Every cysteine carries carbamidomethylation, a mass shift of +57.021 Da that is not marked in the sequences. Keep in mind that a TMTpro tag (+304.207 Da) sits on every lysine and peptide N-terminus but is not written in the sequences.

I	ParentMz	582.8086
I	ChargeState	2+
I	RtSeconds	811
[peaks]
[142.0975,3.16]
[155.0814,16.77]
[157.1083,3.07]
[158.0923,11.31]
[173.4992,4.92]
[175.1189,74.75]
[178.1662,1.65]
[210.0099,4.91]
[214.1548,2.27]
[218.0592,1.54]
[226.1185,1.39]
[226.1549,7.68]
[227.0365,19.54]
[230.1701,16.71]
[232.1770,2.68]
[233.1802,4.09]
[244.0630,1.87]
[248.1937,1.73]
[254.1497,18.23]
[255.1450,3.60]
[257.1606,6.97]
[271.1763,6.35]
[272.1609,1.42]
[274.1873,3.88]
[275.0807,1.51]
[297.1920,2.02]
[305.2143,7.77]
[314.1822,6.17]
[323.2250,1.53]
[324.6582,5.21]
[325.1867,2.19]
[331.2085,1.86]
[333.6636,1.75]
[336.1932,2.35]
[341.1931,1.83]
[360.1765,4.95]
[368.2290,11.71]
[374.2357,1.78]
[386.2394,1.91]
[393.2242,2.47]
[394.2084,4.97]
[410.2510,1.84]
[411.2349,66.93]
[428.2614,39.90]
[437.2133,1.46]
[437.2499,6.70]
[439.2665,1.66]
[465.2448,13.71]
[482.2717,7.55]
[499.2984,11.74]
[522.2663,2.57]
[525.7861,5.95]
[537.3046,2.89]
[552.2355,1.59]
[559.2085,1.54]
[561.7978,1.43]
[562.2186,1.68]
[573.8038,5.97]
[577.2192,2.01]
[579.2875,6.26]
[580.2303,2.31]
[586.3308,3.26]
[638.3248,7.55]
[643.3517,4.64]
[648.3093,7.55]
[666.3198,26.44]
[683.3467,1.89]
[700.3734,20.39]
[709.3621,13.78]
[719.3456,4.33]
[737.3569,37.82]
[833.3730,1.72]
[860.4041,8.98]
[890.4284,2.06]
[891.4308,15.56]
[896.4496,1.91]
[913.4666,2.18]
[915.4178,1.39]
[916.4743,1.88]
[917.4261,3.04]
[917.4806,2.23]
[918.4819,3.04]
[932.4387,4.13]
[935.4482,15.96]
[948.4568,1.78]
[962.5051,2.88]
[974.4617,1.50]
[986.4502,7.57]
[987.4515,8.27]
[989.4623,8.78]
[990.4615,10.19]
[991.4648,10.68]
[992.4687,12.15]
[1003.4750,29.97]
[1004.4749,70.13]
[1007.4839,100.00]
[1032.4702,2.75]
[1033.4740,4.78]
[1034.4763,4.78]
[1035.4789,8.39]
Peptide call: CGGSAPGVR
Match probability: 99%
Mods: only the fixed ones
Formula: C41[13C]7H82N14[15N]2O15S
Calculated monoisotopic mass: 1163.6042 Da
Mass error: -1.3 ppm
Intensity explained: 49%
Bond coverage: 8 of 8
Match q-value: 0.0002
Order not shown by the fragments: none
Marked peaks:
y1+ 175.1189
y2+ 274.1873
y3+ 331.2085
y4+ 428.2614
y5+ 499.2984
y6+ 586.3308
y7+ 643.3517
y8+ 700.3734
b1+ 465.2448
b2+ 522.2663
b3+ 579.2875
b4+ 666.3198
b5+ 737.3569
b7+ 891.4308
y1-H2O+ 157.1083
y1-NH3+ 158.0923
y2-NH3+ 257.1606
y3-NH3+ 314.1822
y4-H2O+ 410.2510
y4-NH3+ 411.2349
y5-NH3+ 482.2717
y8-NH3+ 683.3467
b4-H2O+ 648.3093
b5-H2O+ 719.3456
a1+ 437.2499
a4+ 638.3248
a5+ 709.3621
precursor-H2O++ 573.8038
internal-PG 155.0814
internal-APG 226.1185
internal-PGV 254.1497
internal-APGV 325.1867
cleaved tag 305.2143

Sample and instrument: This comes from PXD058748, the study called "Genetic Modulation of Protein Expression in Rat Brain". Source species: Rattus norvegicus. Sample conditions: material: whole brain. Digestion of the proteins employed trypsin. The mass spectrometer used was Orbitrap Fusion, with HCD as the fragmentation method.